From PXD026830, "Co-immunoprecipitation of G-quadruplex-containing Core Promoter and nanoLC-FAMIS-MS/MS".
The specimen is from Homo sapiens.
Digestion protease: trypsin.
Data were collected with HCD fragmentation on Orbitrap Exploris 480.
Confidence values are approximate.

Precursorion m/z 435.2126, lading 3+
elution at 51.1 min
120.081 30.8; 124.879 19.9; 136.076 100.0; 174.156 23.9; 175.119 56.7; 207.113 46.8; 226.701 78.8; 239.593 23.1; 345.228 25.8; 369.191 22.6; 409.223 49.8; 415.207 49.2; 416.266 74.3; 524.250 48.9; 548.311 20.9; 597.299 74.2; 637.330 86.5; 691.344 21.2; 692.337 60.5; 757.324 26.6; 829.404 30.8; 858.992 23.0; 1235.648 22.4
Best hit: RPDLDC[Carbamidomethyl]MAGLR
Reliability: 99%
Mods: carbamidomethylation on C6
Precursor mass error: -1.0 ppm
Backbone bonds with an ion: 6 of 10
Protein's organism: Homo sapiens
Annotated peaks:
m/z 175.119: y1
m/z 345.228: y3
m/z 369.191: b3
m/z 416.266: y4
m/z 597.299: b5
m/z 757.324: b6